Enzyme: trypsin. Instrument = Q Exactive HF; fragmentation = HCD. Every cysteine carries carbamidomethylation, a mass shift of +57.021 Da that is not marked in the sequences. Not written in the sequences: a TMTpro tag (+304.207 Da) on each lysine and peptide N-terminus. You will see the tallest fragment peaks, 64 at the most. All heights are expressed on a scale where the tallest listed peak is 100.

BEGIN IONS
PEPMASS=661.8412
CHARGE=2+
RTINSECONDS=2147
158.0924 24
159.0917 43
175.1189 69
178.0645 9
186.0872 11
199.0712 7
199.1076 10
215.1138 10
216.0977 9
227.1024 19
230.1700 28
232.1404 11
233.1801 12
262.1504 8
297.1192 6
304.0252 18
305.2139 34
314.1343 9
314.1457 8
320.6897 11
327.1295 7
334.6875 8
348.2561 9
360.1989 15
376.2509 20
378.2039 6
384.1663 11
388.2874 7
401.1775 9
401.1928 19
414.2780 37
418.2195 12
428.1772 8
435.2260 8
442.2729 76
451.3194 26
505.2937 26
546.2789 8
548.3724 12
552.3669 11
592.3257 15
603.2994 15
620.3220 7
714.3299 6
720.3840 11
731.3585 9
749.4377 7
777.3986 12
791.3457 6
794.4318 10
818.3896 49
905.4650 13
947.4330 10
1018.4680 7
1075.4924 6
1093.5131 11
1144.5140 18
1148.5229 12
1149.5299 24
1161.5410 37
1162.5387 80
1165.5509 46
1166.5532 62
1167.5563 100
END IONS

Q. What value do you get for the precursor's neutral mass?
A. 1321.668 Da = 2 × (m/z − 1.00728).

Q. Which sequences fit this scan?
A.
1. AESQGQWGR: 0.99

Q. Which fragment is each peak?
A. y(1) 175.1189 | y(2) 232.1404 | y(3) 418.2195 | y(4) 546.2789 | y(5) 603.2994 | y(6) 731.3585 | y(7) 818.3896 | y(8) 947.4330 | b(1) 376.2509 | b(2) 505.2937 | b(3) 592.3257 | b(4) 720.3840 | b(5) 777.3986 | b(6) 905.4650 | y(1)-NH3 158.0924 | y(2)-NH3 215.1138 | y(3)-NH3 401.1928 | y(6)-NH3 714.3299 | a(1) 348.2561 | int(QGQ) 314.1457 | int(SQGQ) 401.1775 | imm W 159.0917 | whole tag 305.2139

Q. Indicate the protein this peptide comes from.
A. 7-dehydrocholesterol reductase (Dhcr7, Q9Z2Z8), residues 19 to 27.

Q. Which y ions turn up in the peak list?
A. y1, y2, y3, y4, y5, y6, y7 and y8.

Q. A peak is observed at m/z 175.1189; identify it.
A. The peak at m/z 175.1189 comes from y(1), that is, the last residue (R), charge 1+.